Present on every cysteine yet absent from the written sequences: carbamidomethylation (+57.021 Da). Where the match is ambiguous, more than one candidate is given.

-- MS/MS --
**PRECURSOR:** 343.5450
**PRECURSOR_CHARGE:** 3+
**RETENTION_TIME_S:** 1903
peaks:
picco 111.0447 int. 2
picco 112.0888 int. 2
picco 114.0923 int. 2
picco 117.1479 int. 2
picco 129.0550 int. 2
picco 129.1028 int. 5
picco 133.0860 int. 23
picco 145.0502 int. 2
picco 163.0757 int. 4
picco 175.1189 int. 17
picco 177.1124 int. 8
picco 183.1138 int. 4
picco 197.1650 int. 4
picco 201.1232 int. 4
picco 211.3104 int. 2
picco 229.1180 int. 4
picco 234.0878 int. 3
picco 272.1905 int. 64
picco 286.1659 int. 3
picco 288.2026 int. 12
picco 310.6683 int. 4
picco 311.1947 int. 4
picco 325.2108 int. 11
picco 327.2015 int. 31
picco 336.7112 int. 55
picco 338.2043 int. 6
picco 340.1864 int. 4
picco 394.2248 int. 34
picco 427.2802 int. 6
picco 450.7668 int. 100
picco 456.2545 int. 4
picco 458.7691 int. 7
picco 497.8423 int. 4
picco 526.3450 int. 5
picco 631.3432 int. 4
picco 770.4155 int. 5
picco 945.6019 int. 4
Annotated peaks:
  175.1189 y1 +R
  288.2026 y2 +L
  272.1905 y4^2 +VR
  336.7112 y5^2 +E
  394.2248 y6^2 +D
  450.7668 y7^2 +L
  427.2802 y3-NH3
  526.3450 y4-NH3
  770.4155 y6-NH3
  340.1864 b3-NH3
  201.1232 internal LD-CO
  229.1180 internal LD
Possible sequences:
1. KLDEVRLR: 99%
Modified residues: none
Molecular formula: C44H81N15O13
Monoisotopic mass: 1027.6138 Da
Precursor mass error: -0.6 ppm
Share of listed intensity explained: 68%
Protein: EKC/KEOPS complex subunit TP53RK (TP53RK, Q96S44)
Residues: 238-245
Organism: Homo sapiens
Residues the ladder does not order: V5-R6

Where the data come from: This sample is of Homo sapiens origin. Digestion was done with trypsin. Tandem mass spectra were obtained by HCD.